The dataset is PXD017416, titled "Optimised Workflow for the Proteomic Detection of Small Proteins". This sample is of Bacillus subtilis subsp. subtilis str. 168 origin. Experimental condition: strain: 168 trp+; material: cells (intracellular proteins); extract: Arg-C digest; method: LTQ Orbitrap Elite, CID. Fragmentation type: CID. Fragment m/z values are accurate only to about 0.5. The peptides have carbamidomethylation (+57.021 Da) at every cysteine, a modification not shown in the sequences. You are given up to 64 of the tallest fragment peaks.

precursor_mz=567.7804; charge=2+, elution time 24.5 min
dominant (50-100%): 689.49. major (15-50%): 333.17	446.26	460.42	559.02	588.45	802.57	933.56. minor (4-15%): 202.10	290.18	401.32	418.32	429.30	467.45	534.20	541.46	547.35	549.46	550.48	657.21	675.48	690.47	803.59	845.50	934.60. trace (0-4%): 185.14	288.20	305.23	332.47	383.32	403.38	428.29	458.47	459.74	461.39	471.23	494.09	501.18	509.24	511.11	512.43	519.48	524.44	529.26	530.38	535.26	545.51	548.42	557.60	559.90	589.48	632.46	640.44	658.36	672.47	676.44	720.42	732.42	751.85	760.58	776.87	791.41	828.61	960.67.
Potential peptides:
  SNMITQGIDR (0.99)
PTMs: none | Elemental formula: C45H79N15O17S | Monoisotopic mass: 1133.5499 Da | Matched intensity: 78% | Cleavages seen: 9 of 9 | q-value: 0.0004 | Protein match: Dihydroxy-acid dehydratase (ilvD, P51785)
Labelled peaks: 290.18 [y2+]; 403.38 [y3+]; 460.42 [y4+]; 588.45 [y5+]; 689.49 [y6+]; 802.57 [y7+]; 933.56 [y8+]; 467.45 [y8++]; 524.44 [y9++]; 202.10 [b2+]; 333.17 [b3+]; 446.26 [b4+]; 547.35 [b5+]; 675.48 [b6+]; 732.42 [b7+]; 845.50 [b8+]; 960.67 [b9+]; 185.14 [b2-NH3+]; 428.29 [b4-H2O+]; 429.30 [b4-NH3+]; 529.26 [b5-H2O+]; 305.23 [a3+]; 418.32 [a4+]; 559.02 [p-H2O++]; 461.39 [y4+ M+1]; 548.42 [b5+ M+1]; 589.48 [y5+ M+1]; 676.44 [b6+ M+1]; 690.47 [y6+ M+1]; 803.59 [y7+ M+1]; 934.60 [y8+ M+1]